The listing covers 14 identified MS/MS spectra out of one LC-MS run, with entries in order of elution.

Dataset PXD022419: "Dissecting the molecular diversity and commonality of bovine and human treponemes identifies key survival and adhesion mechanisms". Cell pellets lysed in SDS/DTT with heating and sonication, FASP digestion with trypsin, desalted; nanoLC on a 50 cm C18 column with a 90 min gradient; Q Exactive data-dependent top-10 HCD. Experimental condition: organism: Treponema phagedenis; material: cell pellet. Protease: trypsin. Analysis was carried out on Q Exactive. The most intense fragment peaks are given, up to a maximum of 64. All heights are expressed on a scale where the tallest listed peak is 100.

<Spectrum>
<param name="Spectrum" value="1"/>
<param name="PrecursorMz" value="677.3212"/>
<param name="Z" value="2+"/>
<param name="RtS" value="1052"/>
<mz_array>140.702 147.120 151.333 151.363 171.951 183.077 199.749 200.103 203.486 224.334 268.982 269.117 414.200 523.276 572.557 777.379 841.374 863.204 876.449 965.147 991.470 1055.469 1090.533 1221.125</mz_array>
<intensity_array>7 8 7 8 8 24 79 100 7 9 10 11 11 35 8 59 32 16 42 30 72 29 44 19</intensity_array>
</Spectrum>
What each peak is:
523.28  y4
841.37  y7 +GNM(ox)
1055.47  y9 +DV
200.10  b2 +AQ
414.20  b4 +VD
777.38  y7-CH4SO
876.45  y8-CH4SO
991.47  y9-CH4SO
1090.53  y10-CH4SO
183.08  b2-NH3
Proposed sequence: AQVDVGNM(ox)PHNR
Conf.: very likely
Modifications: oxidation on M8 | Share of listed intensity explained: 66% | Source protein: Electron transfer flavoprotein subunit alpha (etfA, A0A0B7GWC8)

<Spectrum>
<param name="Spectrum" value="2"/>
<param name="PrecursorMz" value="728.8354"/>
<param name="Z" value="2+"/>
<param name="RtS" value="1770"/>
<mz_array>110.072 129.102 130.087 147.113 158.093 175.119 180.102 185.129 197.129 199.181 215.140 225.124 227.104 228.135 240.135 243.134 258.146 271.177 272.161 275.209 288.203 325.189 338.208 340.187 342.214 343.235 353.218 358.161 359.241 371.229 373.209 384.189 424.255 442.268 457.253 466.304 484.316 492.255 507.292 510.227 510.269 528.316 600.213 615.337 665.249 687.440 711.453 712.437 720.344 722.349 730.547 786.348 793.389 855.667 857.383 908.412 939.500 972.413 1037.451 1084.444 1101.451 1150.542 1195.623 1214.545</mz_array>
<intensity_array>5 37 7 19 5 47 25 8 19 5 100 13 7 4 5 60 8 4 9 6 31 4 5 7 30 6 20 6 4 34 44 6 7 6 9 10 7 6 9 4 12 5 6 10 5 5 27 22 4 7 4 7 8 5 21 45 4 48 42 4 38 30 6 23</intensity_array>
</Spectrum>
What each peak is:
147.11  y1 +K
373.21  y3 +PE
510.27  y4 +H
786.35  y6 +M(ox)E
857.38  y7 +A
972.41  y8 +D
1101.45  y9 +E
1214.55  y10 +L
243.13  b2 +EL
129.10  y1-H2O
130.09  y1-NH3
258.15  y2-H2O
492.26  y4-H2O
722.35  y6-CH4SO
793.39  y7-CH4SO
908.41  y8-CH4SO
1037.45  y9-CH4SO
1150.54  y10-CH4SO
225.12  b2-H2O
338.21  b3-H2O
215.14  a2
227.10  internal PE
358.16  internal LED
110.07  imm H
Proposed sequence: ELLEDAM(ox)EHPEK
Conf.: near certain
Modifications: oxidation on M7 | Share of listed intensity explained: 58% | Source protein: Formate acetyltransferase (pflB, A0AAE6IX37)

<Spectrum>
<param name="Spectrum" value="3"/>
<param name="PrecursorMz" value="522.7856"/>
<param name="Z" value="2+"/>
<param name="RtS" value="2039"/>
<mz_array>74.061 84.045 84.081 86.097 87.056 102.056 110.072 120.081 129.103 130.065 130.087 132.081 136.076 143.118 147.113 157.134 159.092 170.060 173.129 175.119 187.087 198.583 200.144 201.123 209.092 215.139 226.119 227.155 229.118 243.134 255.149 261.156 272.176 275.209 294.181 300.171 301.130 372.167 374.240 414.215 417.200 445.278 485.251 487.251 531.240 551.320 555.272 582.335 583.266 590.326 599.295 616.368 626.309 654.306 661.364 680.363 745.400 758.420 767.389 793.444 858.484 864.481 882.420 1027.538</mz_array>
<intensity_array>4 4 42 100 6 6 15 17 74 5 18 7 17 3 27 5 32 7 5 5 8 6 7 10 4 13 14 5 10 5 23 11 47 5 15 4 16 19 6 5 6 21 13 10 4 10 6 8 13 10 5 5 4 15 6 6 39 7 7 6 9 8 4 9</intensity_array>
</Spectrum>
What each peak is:
147.11  y1 +K
261.16  y2 +N
374.24  y3 +L
445.28  y4 +A
582.34  y5 +H
745.40  y6 +Y
858.48  y7 +I
300.17  b2 +WI
129.10  y1-H2O
130.09  y1-NH3
272.18  a2
301.13  internal YH
372.17  internal YHA
414.22  internal IYH
485.25  internal IYHA
84.08  imm K-NH3
86.10  imm L/I
87.06  imm N
110.07  imm H
136.08  imm Y
159.09  imm W
Proposed sequence: WIYHALNK
Conf.: near certain
Modifications: none | Share of listed intensity explained: 61% | Source protein: Valine--tRNA ligase (valS, A0A0B7H1N8)
Probably co-isolated: IEDTDKAIEEFKK/3 at m/z 522.61, with b2 243.13, y2 275.21, y4 551.32, y5 680.36, y6 793.44, y7 864.48

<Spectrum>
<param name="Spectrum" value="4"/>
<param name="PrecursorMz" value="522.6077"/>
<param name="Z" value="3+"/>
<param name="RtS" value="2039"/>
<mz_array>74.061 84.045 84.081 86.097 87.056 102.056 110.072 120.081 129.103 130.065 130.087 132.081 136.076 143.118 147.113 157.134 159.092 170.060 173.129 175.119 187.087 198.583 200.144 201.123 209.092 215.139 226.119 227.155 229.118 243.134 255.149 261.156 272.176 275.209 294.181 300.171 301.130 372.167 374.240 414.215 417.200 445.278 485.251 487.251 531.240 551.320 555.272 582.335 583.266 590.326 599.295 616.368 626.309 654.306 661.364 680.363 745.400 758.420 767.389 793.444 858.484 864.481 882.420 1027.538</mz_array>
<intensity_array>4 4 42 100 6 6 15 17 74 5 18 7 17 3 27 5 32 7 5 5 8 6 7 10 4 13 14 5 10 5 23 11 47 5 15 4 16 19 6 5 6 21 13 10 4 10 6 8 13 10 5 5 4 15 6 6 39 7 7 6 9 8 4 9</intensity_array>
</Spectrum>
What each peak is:
147.11  y1 +K
74.06  y1^2
275.21  y2 +K
551.32  y4 +EF
680.36  y5 +E
793.44  y6 +I
864.48  y7 +A
243.13  b2 +IE
129.10  y1-H2O
130.09  y1-NH3
215.14  a2
84.05  imm E-H2O
84.08  imm K-NH3
86.10  imm L/I
102.06  imm E
120.08  imm F
Proposed sequence: IEDTDKAIEEFKK
Conf.: near certain
Modifications: none | Share of listed intensity explained: 40% | Source protein: Tetratricopeptide repeat protein (FUT82_09805, A0A0B7GSI5)
Probably co-isolated: WIYHALNK/2 at m/z 522.79, with y2 261.16, b2 300.17, y3 374.24, y4 445.28, y5 582.34, y6 745.40, y7 858.48

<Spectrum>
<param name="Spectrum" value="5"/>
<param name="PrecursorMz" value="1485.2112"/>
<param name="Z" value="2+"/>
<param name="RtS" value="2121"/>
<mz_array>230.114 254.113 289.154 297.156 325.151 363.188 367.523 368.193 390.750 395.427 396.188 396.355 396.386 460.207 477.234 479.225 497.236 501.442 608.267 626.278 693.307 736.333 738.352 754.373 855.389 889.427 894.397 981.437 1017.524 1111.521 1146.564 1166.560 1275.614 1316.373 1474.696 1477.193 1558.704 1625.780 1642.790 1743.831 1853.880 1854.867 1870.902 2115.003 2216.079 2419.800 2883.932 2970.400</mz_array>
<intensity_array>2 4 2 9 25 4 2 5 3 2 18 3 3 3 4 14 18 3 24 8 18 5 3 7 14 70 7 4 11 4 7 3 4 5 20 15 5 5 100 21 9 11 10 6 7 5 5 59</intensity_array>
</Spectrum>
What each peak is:
363.19  y3 +SEK
477.23  y4 +N
693.31  y6 +SE
889.43  y8 +PV
1017.52  y9 +K
1146.56  y10 +E
1275.61  y11 +E
1474.70  y13 +AQ
1642.79  y15 +PA
1743.83  y16 +T
2115.00  y20
2216.08  y21 +T
254.11  b3 +(pyro)-QAA
325.15  b4 +A
396.19  b5 +A
497.24  b6 +T
626.28  b7 +E
855.39  b9 +QT
460.21  y4-NH3
1625.78  y15-NH3
1853.88  y17-H2O
1854.87  y17-NH3
479.23  b6-H2O
608.27  b7-H2O
736.33  b8-H2O
894.40  b10-H2O
981.44  b11-H2O
297.16  a4
368.19  a5
230.11  internal QT
Proposed sequence: (pyro)-QAAAATEQTGSVQTPAAQEEKPVSENSEK
Conf.: near certain
Modifications: cyclisation to pyroglutamate on the N-terminus | Share of listed intensity explained: 77% | Source protein: Ion-translocating oxidoreductase complex subunit E (rnfE, A0A0B7GRE1)

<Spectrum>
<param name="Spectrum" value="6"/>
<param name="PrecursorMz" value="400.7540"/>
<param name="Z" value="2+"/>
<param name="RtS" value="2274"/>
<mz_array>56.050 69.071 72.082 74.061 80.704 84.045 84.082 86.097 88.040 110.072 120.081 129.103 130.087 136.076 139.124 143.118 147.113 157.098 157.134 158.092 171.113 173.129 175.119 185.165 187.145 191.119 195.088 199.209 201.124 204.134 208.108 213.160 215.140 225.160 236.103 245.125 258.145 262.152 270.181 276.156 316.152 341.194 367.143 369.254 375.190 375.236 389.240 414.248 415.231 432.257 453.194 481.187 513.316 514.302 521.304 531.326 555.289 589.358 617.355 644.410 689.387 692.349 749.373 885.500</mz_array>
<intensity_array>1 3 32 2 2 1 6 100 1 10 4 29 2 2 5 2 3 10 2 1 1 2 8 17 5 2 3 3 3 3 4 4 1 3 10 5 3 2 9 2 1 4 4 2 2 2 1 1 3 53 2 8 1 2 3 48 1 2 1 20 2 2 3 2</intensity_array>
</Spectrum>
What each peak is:
175.12  y1 +R
262.15  y2 +S
375.24  y3 +L
432.26  y4 +G
531.33  y5 +V
644.41  y6 +I
157.10  b2 +GV
270.18  b3 +I
369.25  b4 +V
158.09  y1-NH3
245.13  y2-NH3
414.25  y4-H2O
415.23  y4-NH3
513.32  y5-H2O
514.30  y5-NH3
129.10  a2
143.12  internal GL-CO
171.11  internal GL
173.13  internal LS-CO
185.17  internal VI-CO
201.12  internal LS
213.16  internal VI
258.15  internal GLS
72.08  imm V
86.10  imm L/I
Proposed sequence: GVIVGLSR
Conf.: near certain
Modifications: none | Share of listed intensity explained: 75% | Source protein: Glycerol kinase (glpK, A0A0B7GW15)

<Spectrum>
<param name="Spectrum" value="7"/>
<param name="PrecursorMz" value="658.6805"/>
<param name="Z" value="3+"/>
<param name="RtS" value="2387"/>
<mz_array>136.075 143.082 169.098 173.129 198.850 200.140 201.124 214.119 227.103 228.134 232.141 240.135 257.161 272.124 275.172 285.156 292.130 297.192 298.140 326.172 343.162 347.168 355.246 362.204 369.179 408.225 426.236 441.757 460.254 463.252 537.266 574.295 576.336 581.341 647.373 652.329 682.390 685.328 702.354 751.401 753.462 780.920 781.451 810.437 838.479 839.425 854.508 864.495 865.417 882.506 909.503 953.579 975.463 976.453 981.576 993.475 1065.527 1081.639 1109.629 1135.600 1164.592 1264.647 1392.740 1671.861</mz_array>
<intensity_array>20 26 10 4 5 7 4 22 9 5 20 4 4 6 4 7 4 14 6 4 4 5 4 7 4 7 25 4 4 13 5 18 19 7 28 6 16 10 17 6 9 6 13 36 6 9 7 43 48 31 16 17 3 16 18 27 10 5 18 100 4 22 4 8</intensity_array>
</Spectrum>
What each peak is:
275.17  y3 +GAK
362.20  y4 +S
463.25  y5 +T
576.34  y6 +L
647.37  y7 +A
810.44  y8 +Y
909.50  y9 +V
1135.60  y11 +PE
1264.65  y12 +E
1392.74  y13 +K
780.92  y15^2 +PA
143.08  b2 +AA
214.12  b3 +A
285.16  b4 +A
839.43  b9
1065.53  b11 +PE
1164.59  b12 +V
200.14  y2-H2O
201.12  y2-NH3
257.16  y3-H2O
1671.86  y16-H2O
169.10  internal PA
227.10  internal EP
272.12  internal AAE
297.19  internal PAK
298.14  internal AEP
326.17  internal PEV
343.16  internal AAAE
369.18  internal AAEP
426.24  internal EPAK
652.33  internal PAKEPE
136.08  imm Y
Proposed sequence: AAAAEPAKEPEVYALTSGAK
Conf.: near certain
Modifications: none | Share of listed intensity explained: 53% | Source protein: Major surface protein (FUT82_13720, A0AAE6IVI7)

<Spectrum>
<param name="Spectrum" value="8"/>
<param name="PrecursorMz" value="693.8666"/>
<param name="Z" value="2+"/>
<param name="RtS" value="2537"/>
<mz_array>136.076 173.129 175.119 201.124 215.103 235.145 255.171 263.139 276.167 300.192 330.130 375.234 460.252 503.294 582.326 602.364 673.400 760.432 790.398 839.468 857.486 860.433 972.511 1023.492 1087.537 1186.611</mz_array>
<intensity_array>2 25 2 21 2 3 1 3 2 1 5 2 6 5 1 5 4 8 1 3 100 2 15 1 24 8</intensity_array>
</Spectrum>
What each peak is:
175.12  y1 +R
276.17  y2 +T
375.23  y3 +V
503.29  y4 +Q
602.36  y5 +V
673.40  y6 +A
760.43  y7 +S
857.49  y8 +P
972.51  y9 +D
1087.54  y10 +D
1186.61  y11 +V
201.12  b2 +SL
300.19  b3 +V
839.47  y8-H2O
173.13  a2
215.10  internal VD
330.13  internal VDD
582.33  internal PSAVQV
Proposed sequence: SLVDDPSAVQVTR
Conf.: near certain
Modifications: none | Share of listed intensity explained: 93% | Source protein: RNA-binding protein KhpA (khpA, A0A0B7GW64)

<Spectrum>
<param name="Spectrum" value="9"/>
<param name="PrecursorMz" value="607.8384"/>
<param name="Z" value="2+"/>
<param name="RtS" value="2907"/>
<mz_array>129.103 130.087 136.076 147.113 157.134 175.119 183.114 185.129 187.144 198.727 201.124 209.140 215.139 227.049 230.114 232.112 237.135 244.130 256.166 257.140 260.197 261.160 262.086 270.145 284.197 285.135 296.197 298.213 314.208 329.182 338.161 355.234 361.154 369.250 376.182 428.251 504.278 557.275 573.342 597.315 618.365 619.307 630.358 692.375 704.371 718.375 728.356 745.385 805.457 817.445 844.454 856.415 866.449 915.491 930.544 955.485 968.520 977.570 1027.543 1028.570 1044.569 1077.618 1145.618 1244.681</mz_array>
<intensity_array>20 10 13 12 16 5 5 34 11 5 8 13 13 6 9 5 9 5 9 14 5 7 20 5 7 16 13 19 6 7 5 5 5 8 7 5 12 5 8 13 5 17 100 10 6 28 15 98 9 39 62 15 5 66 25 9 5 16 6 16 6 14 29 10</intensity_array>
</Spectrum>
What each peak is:
147.11  y1 +K
260.20  y2 +L
618.37  y5 +MQV
930.54  y8 +AQI
1077.62  y9 +F
285.14  b2 +HF
597.32  b5 +AQI
728.36  b6 +M
856.42  b7 +Q
955.49  b8 +V
129.10  y1-H2O
130.09  y1-NH3
338.16  b3-H2O
257.14  a2
Proposed sequence: HFAQIMQVLK
Conf.: near certain
Modifications: none | Share of listed intensity explained: 18% | Source protein: Methyl-accepting chemotaxis protein (FUT82_16140, A0A0B7GWI5)
Probably co-isolated: TC(cam)VTLVTQVVVDKNDK/3 at m/z 606.99, with b2 262.09, b3 361.15, y3 376.18, y4 504.28, y5 619.31, y6 718.38, y7 817.45, y9 1044.57, y10 1145.62, y11 1244.68

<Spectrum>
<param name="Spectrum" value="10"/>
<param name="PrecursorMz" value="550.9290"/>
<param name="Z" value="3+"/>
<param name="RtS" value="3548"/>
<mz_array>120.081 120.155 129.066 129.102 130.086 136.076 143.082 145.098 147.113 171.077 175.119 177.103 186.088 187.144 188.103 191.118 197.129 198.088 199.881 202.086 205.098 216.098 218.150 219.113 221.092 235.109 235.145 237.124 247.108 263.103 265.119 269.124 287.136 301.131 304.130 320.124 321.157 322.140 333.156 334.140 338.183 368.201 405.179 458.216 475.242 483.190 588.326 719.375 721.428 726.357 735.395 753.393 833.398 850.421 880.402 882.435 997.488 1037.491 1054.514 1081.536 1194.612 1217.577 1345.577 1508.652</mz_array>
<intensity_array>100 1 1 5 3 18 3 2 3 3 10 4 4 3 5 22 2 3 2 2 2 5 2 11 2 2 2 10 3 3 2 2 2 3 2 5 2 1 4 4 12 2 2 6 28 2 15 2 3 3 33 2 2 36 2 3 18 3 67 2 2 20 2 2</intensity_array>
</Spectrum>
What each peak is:
175.12  y1 +R
338.18  y2 +Y
475.24  y3 +H
588.33  y4 +I
735.40  y5 +F
368.20  y5^2
850.42  y6 +D
997.49  y7 +F
1054.51  y8 +G
1217.58  y9 +Y
219.11  b2 +FA
333.16  b3 +N
321.16  y2-NH3
458.22  y3-NH3
833.40  y6-NH3
1037.49  y8-NH3
191.12  a2
177.10  internal GF-CO
186.09  internal AN
188.10  internal NT-CO
198.09  internal NT-H2O
205.10  internal GF
216.10  internal NT
221.09  internal YG
235.11  internal FD-CO
237.12  internal TY-CO
247.11  internal TY-H2O
263.10  internal FD
265.12  internal TY
269.12  internal ANT-H2O
287.14  internal ANT
301.13  internal HY
304.13  internal TYG-H2O
320.12  internal GFD
322.14  internal TYG
483.19  internal YGFD
120.08  imm F
136.08  imm Y
Proposed sequence: FANTYGFDFIHYR
Conf.: near certain
Modifications: none | Share of listed intensity explained: 89% | Source protein: Uncharacterized protein (FUT82_09000, A0A0B7GVG6)

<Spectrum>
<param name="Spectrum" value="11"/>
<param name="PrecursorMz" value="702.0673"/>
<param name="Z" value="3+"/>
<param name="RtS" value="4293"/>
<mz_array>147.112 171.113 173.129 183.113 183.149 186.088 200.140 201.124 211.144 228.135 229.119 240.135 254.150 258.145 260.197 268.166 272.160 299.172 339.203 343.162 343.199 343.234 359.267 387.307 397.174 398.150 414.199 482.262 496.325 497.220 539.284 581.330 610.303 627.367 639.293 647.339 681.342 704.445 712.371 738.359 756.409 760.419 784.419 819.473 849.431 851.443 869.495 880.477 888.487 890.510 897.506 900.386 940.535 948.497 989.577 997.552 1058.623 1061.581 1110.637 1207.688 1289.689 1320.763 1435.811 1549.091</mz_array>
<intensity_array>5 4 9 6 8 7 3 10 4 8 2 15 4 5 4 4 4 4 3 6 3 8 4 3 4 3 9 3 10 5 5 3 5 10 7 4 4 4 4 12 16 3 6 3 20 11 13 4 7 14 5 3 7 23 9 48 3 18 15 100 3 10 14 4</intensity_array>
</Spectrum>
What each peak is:
147.11  y1 +K
260.20  y2 +I
359.27  y3 +V
496.33  y4 +H
627.37  y5 +M
756.41  y6 +E
869.50  y7 +I
940.54  y8 +A
997.55  y9 +G
1110.64  y10 +L
1207.69  y11 +P
1320.76  y12 +L
1435.81  y13 +D
201.12  b2 +VT
258.15  b3 +G
784.42  b8
897.51  b9 +L
183.11  b2-H2O
240.14  b3-H2O
539.28  b6-NH3
880.48  b9-NH3
173.13  a2
171.11  internal GI
183.15  internal LP-CO
186.09  internal AN
200.14  internal NL-CO
211.14  internal LP
228.14  internal NL
229.12  internal LD
254.15  internal TGI-H2O
268.17  internal PLG
272.16  internal TGI
299.17  internal IAN
339.20  internal PLGA
343.16  internal NLD
343.20  internal TGIA
398.15  internal EMH
414.20  internal ANLD
497.22  internal EMHV
581.33  internal PLGAIE
Proposed sequence: VTGIANLDLPLGAIEMHVIK
Conf.: near certain
Modifications: none | Share of listed intensity explained: 69%

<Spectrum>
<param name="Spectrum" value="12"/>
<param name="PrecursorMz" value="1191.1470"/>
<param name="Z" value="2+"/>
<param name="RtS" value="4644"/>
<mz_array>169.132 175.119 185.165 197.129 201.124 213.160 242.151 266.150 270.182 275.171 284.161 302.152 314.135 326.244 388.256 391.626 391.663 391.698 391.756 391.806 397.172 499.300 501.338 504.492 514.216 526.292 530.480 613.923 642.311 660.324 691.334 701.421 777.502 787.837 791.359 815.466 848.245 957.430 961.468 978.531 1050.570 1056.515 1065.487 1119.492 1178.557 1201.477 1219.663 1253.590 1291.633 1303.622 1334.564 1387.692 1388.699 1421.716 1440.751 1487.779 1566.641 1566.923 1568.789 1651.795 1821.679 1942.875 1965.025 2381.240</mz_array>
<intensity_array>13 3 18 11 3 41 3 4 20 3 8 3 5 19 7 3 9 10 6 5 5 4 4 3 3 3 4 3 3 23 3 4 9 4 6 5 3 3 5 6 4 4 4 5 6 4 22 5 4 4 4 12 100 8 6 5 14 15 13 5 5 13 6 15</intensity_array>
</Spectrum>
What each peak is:
275.17  y2 +QK
388.26  y3 +L
501.34  y4 +I
701.42  y6 +AE
815.47  y7 +N
978.53  y8 +Y
1219.66  y11 +GLA
1568.79  y14 +EGY
1965.03  y18
213.16  b2 +VI
270.18  b3 +G
1421.72  y13-H2O
185.17  a2
242.15  internal GLA
266.15  internal PVS-H2O
284.16  internal PVS
302.15  internal GFP
Proposed sequence: VIGFPVSIEGYGLAYNAEILQK
Conf.: near certain
Modifications: none | Share of listed intensity explained: 30%

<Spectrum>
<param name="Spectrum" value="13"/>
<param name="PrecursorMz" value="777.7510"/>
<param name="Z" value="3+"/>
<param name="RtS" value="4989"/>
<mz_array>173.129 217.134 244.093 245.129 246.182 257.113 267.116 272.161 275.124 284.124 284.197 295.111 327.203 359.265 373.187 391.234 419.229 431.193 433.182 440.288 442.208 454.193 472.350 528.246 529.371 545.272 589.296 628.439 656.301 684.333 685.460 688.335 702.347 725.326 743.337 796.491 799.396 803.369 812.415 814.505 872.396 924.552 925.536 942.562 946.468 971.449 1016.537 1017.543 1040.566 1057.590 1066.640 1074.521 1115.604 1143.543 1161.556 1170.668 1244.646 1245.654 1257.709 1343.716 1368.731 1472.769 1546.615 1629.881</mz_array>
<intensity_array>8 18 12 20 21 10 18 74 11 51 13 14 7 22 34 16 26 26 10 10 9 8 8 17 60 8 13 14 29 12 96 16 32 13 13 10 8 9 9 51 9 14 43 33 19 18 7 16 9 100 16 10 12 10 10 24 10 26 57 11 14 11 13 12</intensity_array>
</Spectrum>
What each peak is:
246.18  y2 +VK
359.27  y3 +L
472.35  y4 +L
529.37  y5 +G
628.44  y6 +V
685.46  y7 +G
814.51  y8 +E
942.56  y9 +Q
1057.59  y10 +D
1170.67  y11 +L
1257.71  y12 +S
1629.88  y15 +PFQ
272.16  b3 +TGI
419.23  b4 +F
702.35  b7 +PAD
799.40  b8 +P
946.47  b9 +F
1074.52  b10 +Q
1161.56  b11 +S
796.49  y8-H2O
924.55  y9-H2O
925.54  y9-NH3
1040.57  y10-NH3
1368.73  y13-NH3
684.33  b7-H2O
1143.54  b11-H2O
391.23  a4
217.13  internal FP-CO
244.09  internal DQ
245.13  internal FP
284.12  internal PAD
284.20  internal GLL
327.20  internal GVGL
373.19  internal PFQ
431.19  internal FPAD
528.25  internal PADPF
656.30  internal PADPFQ
688.34  internal PFQSLD
Proposed sequence: TGIFPADPFQSLDQEGVGLLVK
Conf.: near certain
Modifications: none | Share of listed intensity explained: 77% | Source protein: Pyruvate, phosphate dikinase (ppdK, A0A0B7GVS2)

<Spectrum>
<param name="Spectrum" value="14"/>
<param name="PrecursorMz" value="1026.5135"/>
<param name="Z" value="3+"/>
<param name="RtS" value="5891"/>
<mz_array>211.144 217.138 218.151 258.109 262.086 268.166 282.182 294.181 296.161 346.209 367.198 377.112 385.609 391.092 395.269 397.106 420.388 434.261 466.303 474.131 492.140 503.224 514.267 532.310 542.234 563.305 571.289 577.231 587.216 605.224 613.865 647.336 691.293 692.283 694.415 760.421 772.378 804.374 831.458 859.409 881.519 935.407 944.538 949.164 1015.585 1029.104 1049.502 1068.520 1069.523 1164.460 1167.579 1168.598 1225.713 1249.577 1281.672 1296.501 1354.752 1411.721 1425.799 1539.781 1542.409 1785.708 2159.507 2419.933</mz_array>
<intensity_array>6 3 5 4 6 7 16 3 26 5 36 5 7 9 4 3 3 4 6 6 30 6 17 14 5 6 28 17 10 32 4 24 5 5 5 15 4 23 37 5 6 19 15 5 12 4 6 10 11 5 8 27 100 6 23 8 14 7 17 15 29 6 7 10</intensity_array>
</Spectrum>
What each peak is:
218.15  y2 +AK
346.21  y3 +Q
532.31  y5 +SV
647.34  y6 +D
760.42  y7 +L
831.46  y8 +A
944.54  y9 +L
1015.59  y10 +A
1225.71  y12 +PL
1354.75  y13 +E
1425.80  y14 +A
262.09  b2 +TC(cam)
377.11  b3 +D
492.14  b4 +D
605.22  b5 +I
1164.46  b12
474.13  b4-H2O
587.22  b5-H2O
577.23  a5
211.14  internal IP
282.18  internal PLA
391.09  internal C(cam)DD
466.30  internal PLALA
503.22  internal PYGGGA
Proposed sequence: TC(cam)DDIPYGGGAGMLMLAEPLALALDSVQAK
Conf.: very likely
Modifications: carbamidomethylation on C2 | Share of listed intensity explained: 50% | Source protein: tRNA (guanine-N(1)-)-methyltransferase (trmD, A0A0B7H0H9)